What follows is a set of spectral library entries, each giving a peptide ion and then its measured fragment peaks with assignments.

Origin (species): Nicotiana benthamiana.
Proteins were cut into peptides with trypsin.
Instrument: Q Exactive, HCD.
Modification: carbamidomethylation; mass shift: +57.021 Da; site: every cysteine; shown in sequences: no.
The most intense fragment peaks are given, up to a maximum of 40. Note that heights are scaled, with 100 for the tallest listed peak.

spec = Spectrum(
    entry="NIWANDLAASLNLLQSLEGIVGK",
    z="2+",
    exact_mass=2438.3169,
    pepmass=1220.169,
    data=[(159.092, 60.4, "immonium W"), (200.139, 44.8, "a2"), (204.134, 41.0, "y2"), (228.134, 55.6, "b2"), (258.125, 16.6, "int WA"), (303.202, 55.7, "y3"), (414.213, 63.7, "b3"), (473.308, 47.8, "y5"), (485.250, 47.7, "b4"), (487.193, 39.1, "int WAND"), (600.284, 14.8), (602.351, 31.7, "y6"), (697.300, 22.3, "b6-NH3"), (714.328, 19.7, "b6"), (715.439, 16.6, "y7"), (782.388, 14.8), (802.471, 49.4, "y8"), (810.385, 19.2, "b7-NH3"), (827.405, 14.6, "b7"), (881.421, 29.5, "b8-NH3"), (898.446, 23.1, "b8"), (913.503, 21.8, "y9-NH3"), (930.531, 30.1, "y9"), (952.467, 22.0, "b9-NH3"), (969.484, 12.0, "b9"), (1043.610, 45.2, "y10"), (1157.695, 13.1), (1270.747, 51.0, "y12"), (1383.825, 31.3, "y13"), (1470.852, 100.0, "y14"), (1524.891, 14.6), (1541.886, 92.3, "y15"), (1543.865, 19.9), (1612.923, 75.7, "y16"), (1726.000, 29.9, "y17"), (1840.998, 11.6), (1842.051, 10.7), (1955.078, 28.4, "y19"), (2026.098, 22.9, "y20"), (2027.127, 10.5)]
)
P(correct): 99%

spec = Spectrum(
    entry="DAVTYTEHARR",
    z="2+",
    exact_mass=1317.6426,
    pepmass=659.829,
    data=[(159.076, 8.8, "a2"), (175.119, 49.1, "y1"), (187.072, 31.5, "b2"), (216.097, 6.2), (226.153, 7.1), (258.145, 6.1, "a3"), (270.162, 8.2), (286.140, 17.6, "b3"), (288.201, 8.0), (369.177, 8.5, "b4-H2O"), (387.190, 7.7, "b4"), (402.258, 6.8, "y3"), (466.738, 7.1, "y7++"), (508.750, 9.9, "y8-NH3++"), (517.263, 14.6, "y8++"), (522.291, 7.5, "y4-NH3"), (539.314, 19.4, "y4"), (543.793, 12.2), (566.793, 16.7, "y9++"), (593.309, 7.9, "y10-H2O++"), (593.806, 8.9, "y10-NH3++"), (602.316, 100.0, "y10++"), (609.774, 6.0), (618.774, 9.6), (637.810, 11.7), (642.308, 6.1), (650.834, 24.0), (651.320, 66.3, "parent-NH3++"), (668.357, 6.0, "y5"), (700.292, 8.4), (752.376, 16.4, "y6-NH3"), (769.416, 8.8, "y6"), (793.430, 13.1), (915.453, 16.8, "y7-NH3"), (932.467, 8.6, "y7"), (1016.491, 20.9, "y8-NH3"), (1033.510, 12.3, "y8"), (1144.539, 18.6, "b10"), (1162.552, 19.4), (1163.536, 6.2)]
)
P(correct): 99%

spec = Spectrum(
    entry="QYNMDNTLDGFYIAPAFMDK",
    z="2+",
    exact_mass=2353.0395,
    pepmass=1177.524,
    data=[(169.097, 5.1, "int AP"), (204.086, 8.1), (216.098, 3.9, "int NT"), (247.107, 8.0), (262.139, 7.6, "y2"), (264.133, 10.6, "a2"), (275.101, 4.3, "b2-NH3"), (292.128, 14.0, "b2"), (316.165, 6.6, "int PAF"), (388.162, 4.6, "b3-H2O"), (389.143, 20.7, "b3-NH3"), (393.180, 13.3, "y3"), (406.171, 9.0, "b3"), (444.190, 6.4), (540.248, 15.3, "y4"), (562.233, 7.8, "int PAFMD"), (634.230, 7.0, "b5-H2O"), (635.212, 4.6, "b5-NH3"), (690.324, 4.4, "y6-H2O"), (708.337, 100.0, "y6"), (749.254, 3.9, "b6-NH3"), (779.373, 54.4, "y7"), (832.285, 11.3), (849.327, 3.9, "b7-H2O"), (850.299, 11.9, "b7-NH3"), (892.456, 14.6, "y8"), (945.375, 3.9), (1055.522, 16.0, "y9"), (1077.430, 5.7, "b9-H2O"), (1118.405, 3.9), (1168.525, 6.0, "parent-H2O++"), (1202.589, 4.1, "y10"), (1259.612, 23.0, "y11"), (1374.631, 19.5, "y12"), (1487.731, 9.4, "y13"), (1489.714, 4.9), (1588.759, 7.2, "y14"), (1628.721, 4.9), (1702.801, 6.5, "y15"), (1817.824, 7.6, "y16")]
)
P(correct): 99%

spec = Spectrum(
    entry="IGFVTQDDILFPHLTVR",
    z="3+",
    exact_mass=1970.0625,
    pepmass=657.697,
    data=[(159.091, 15.1), (173.128, 54.2), (175.118, 16.9, "y1"), (201.123, 66.3), (219.148, 12.2), (230.112, 10.9), (233.127, 13.5), (261.122, 12.0), (314.208, 34.8, "int LTV"), (318.181, 29.7, "b3"), (323.189, 42.7), (339.203, 12.0), (351.203, 10.7), (361.719, 13.8, "y6++"), (385.249, 33.1), (410.239, 11.3), (468.289, 18.5), (488.317, 11.7, "y4"), (521.273, 11.5), (548.318, 22.5, "int PHLTV"), (560.283, 16.1), (625.375, 12.9, "y5"), (645.372, 100.0), (672.904, 11.4), (716.406, 28.8), (722.430, 85.2, "y6"), (727.924, 11.5), (728.427, 12.6), (778.421, 12.6), (829.496, 11.0), (869.493, 36.6, "y7"), (870.510, 12.7), (935.565, 85.0), (982.588, 29.3, "y8"), (1006.607, 33.6), (1077.645, 18.4, "y9-H2O"), (1078.629, 15.5, "y9-NH3"), (1142.441, 21.6), (1325.727, 13.9, "y11"), (1344.804, 15.2)]
)
P(correct): 99%

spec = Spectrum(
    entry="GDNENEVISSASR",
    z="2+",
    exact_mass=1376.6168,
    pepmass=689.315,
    data=[(175.118, 25.2, "y1"), (235.144, 20.5), (244.093, 27.4, "int NE"), (262.152, 13.0, "y2"), (266.451, 11.1), (287.099, 11.8, "b3"), (333.190, 14.6, "y3"), (339.185, 12.6), (399.113, 11.9, "b4-NH3"), (420.221, 20.6, "y4"), (446.276, 15.8), (486.357, 11.9), (496.134, 12.2), (507.253, 100.0, "y5"), (513.160, 19.7, "b5-NH3"), (560.281, 29.3), (620.335, 92.7, "y6"), (719.405, 80.5, "y7"), (732.616, 13.5), (848.451, 61.4, "y8"), (910.418, 14.3), (962.496, 43.8, "y9"), (1117.763, 13.4), (1163.550, 16.0)]
)
P(correct): 99%

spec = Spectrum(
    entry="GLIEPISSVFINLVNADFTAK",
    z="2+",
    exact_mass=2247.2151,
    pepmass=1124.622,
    data=[(171.112, 22.4, "b2"), (183.148, 32.9, "int PI-CO"), (211.143, 26.1, "int PI"), (215.136, 8.4, "int IE-CO"), (239.174, 10.4), (243.132, 41.2, "int IE"), (284.194, 60.3, "b3"), (294.179, 9.0), (298.172, 25.2, "int PIS"), (300.153, 15.3), (319.195, 14.9, "y3"), (340.183, 9.1, "int IEP"), (367.194, 10.0), (385.202, 8.3), (385.242, 13.2, "a4"), (413.238, 20.2, "b4"), (466.264, 42.2, "y4"), (484.275, 13.2, "int PISSV"), (510.291, 13.7, "b5"), (581.293, 14.4, "y5"), (595.305, 9.0), (623.374, 11.1, "b6"), (631.340, 17.5, "int PISSVF"), (652.328, 14.1, "y6"), (710.410, 8.7, "b7"), (766.366, 50.0, "y7"), (865.435, 40.4, "y8"), (918.993, 23.5), (978.513, 27.1, "y9"), (979.528, 14.7), (1092.562, 73.2, "y10"), (1205.644, 42.2, "y11"), (1352.711, 100.0, "y12"), (1451.782, 31.5, "y13"), (1538.801, 32.6, "y14"), (1625.835, 63.1, "y15"), (1738.902, 8.4, "y16"), (1739.948, 8.5), (1835.976, 80.2, "y17"), (1966.017, 9.6)]
)
P(correct): 90%